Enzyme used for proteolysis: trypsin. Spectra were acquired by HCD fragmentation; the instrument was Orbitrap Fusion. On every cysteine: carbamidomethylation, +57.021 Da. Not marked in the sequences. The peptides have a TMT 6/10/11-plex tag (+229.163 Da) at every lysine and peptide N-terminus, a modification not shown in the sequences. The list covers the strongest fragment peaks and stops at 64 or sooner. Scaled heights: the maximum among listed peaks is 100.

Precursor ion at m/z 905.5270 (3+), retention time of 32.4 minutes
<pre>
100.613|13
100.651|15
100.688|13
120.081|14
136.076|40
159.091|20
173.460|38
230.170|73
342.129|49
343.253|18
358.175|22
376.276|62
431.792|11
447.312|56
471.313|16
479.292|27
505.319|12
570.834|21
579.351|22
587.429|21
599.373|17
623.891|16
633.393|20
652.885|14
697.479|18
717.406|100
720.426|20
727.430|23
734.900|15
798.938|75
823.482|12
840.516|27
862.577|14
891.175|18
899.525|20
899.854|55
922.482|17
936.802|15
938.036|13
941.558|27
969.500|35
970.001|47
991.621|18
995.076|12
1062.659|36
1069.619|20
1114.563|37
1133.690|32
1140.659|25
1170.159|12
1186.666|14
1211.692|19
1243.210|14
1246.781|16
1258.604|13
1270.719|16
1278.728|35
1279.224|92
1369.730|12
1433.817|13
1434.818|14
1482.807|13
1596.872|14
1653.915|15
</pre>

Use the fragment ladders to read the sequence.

Precursor m/z 905.5270, charge 3+, neutral mass 2713.559 Da.

y ladder from the C-terminus, baseline water + proton = 19.018:
y1 376.276: +357.258 = K(+229.16)
y2 505.319: +129.043 = E
y3 862.577: +357.258 = K(+229.16)
y4 991.621: +129.044 = E
y5 1062.659: +71.038 = A
y6 1133.690: +71.031 = A
y7 1246.781: +113.091 = L/I
MH+ - last y ion: 1467.79 = a gap (residues unknown)

Series: b; read from: N-terminus; start: a proton (1.007):
b1 343.253: +342.246 = L/I with the terminal +229.16
b2 471.313: +128.060 = Q
b3 599.373: +128.060 = Q
b4 727.430: +128.057 = Q
b5 840.516: +113.086 = L/I
b6 941.558: +101.042 = T
b7 1069.619: +128.061 = Q
b8 1140.659: +71.040 = A
b9 1211.692: +71.033 = A

The complement of y 1246.781 lies 257.10 from b 1211.692: a gap that may be A + W, or C(+57.02) + P, or E + Q (this step gives no order)

Putting the steps together: LQQQLTQAA<257.10>LAAEKEK. This is not a full sequence. L = Leu or Ile.

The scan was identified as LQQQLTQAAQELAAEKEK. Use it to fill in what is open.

QE accounts for the 257.10 gap (calc. 257.101).
The whole peptide comes to 2713.558 Da, against 2713.559 measured.

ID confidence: 99%
Annotated peaks:
  230.170 whole tag
  376.276 y1
  899.854 prec-17^3
  1062.659 y5
  1133.690 y6
  840.516 b5
  941.558 b6
  1140.659 b8
  727.430 b4
  899.525 prec-18^3
  1069.619 b7
  1211.692 b9
  991.621 y4
  343.253 b1
  599.373 b3
  623.891 y7^2
  471.313 b2
  1246.781 y7
  862.577 y3
  1186.666 y17^2
  938.036 y13^2
  1170.159 b17^2
  823.482 y11^2
  505.319 y2
  431.792 y3^2
Looks chimeric with: VLAALPAAELVQACR [z=2] - b5 697.479, y10 1114.563, y13 1369.730, y14 1482.807